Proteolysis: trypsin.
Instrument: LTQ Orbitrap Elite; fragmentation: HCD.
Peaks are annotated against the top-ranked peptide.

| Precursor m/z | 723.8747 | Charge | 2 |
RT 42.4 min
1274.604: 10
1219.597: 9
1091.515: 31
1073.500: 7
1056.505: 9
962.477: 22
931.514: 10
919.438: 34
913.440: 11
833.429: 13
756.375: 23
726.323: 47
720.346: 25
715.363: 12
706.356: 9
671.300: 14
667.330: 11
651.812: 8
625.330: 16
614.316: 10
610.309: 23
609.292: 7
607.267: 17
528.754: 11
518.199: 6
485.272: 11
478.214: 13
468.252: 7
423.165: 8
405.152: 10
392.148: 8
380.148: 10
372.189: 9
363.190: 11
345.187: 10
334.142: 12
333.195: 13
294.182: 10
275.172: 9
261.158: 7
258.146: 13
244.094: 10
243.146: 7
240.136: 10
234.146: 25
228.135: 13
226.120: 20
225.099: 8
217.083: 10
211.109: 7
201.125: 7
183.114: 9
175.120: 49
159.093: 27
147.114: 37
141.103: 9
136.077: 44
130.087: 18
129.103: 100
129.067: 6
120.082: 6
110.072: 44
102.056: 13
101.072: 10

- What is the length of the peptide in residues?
  Number of residues: 12.

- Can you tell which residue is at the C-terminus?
  Lysine, i.e. K.

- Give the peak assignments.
  147.11 y1, 234.15 y2, 363.19 y3, 478.21 y4, 720.35 y6, 833.43 y7, 962.48 y8, 1091.52 y9, 610.31 y10²⁺, 667.33 y11²⁺, 228.14 b2, 485.27 b4, 614.32 b5, 129.10 y1-H2O, 130.09 y1-NH3, 1073.50 y9-H2O, 211.11 b2-NH3, 468.25 b4-NH3, 715.36 prec-NH3²⁺, 372.19 internal NKE, 102.06 imm E

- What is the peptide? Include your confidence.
  1) LNKEEILEDESK | almost certain

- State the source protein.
  Small ribosomal subunit protein uS4m (CAALFM_CR04140WA, Q5A6Q6), residues 363 to 374.

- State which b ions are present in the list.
  b2, b4 and b5.

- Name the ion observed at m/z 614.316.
  The identity of the m/z 614.316 peak is b5: the first 5 residues (LNKEE), charge 1+.